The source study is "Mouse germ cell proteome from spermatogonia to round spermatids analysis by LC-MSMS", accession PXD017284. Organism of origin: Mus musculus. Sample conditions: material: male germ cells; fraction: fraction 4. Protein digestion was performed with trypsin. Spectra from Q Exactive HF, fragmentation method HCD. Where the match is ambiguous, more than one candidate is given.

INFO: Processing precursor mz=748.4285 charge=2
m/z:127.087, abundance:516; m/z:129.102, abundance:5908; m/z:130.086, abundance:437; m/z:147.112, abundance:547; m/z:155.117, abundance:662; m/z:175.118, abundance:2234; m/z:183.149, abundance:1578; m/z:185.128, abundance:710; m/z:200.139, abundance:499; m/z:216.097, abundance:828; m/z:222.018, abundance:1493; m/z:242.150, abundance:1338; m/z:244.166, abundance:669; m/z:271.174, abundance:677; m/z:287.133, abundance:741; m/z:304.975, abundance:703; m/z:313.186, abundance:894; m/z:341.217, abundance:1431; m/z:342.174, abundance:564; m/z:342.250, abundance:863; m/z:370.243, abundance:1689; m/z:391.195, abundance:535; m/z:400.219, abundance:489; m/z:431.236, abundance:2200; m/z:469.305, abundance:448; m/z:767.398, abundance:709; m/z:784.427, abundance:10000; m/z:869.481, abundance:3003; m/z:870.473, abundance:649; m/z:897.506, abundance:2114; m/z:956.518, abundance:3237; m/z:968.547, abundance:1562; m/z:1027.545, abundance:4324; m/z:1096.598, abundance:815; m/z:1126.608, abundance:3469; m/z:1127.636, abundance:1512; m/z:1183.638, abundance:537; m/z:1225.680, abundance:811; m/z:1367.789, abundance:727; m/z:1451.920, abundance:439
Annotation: y1 175.118; b2 200.139; int AAV 242.150; b3 271.174; int AAVV 341.217; a4 342.250; b4 370.243; y3 431.236; b5 469.305; y7 869.481; y8 956.518; y9 1027.545; y10 1126.608; y11 1225.680
Suggested sequence: KAAVVASPLLDQQR [0.99]
Mods: none | Precursor error: -6.3 ppm | Backbone bonds with an ion: 8 of 13 | From protein: Zinc finger CCCH domain-containing protein 13 (Zc3h13, E9Q784) | Position in protein: 236-249 | Observed mass: 1494.842 Da | Order not fixed by the main ion series: K1-A2, P8-D11